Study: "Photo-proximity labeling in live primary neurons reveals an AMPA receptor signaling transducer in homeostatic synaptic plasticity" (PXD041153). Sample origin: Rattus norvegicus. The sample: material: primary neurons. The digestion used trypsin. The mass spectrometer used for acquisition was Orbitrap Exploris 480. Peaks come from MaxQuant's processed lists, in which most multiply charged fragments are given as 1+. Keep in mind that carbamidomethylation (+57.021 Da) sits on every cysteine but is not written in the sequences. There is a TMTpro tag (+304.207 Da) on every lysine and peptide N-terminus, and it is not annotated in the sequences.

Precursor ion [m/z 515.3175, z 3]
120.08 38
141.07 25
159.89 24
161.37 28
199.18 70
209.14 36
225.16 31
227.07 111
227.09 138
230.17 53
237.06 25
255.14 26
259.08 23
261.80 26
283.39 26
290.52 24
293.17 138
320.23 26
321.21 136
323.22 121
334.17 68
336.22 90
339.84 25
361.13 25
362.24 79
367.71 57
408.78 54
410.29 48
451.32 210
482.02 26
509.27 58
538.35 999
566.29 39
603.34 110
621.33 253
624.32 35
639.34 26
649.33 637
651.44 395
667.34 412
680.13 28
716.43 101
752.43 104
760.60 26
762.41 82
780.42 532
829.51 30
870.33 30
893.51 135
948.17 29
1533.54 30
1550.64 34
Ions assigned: 451.32 -> y1 +K; 538.35 -> y2 +S; 651.44 -> y3 +I; 362.24 -> b1 +G; 509.27 -> b2 +M[Oxidation]; 566.29 -> b3 +G; 667.34 -> b4 +T; 780.42 -> b5 +L; 893.51 -> b6 +L; 603.34 -> b4-CH4SO; 649.33 -> b4-H2O; 716.43 -> b5-CH4SO; 762.41 -> b5-H2O; 829.51 -> b6-CH4SO; 639.34 -> a4; 752.43 -> a5
Assignment: GM[Oxidation]GTLLISK
Confidence in the match: almost certain, 99%
Other possibilities: none close
Mods: oxidation on M2 | Intensity explained: 67% | Cleavages seen: 8 of 8 | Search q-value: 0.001 | Measured neutral mass: 1542.931 Da | Cleavage: one end was not made by the enzyme | Residues whose order the peaks leave open: none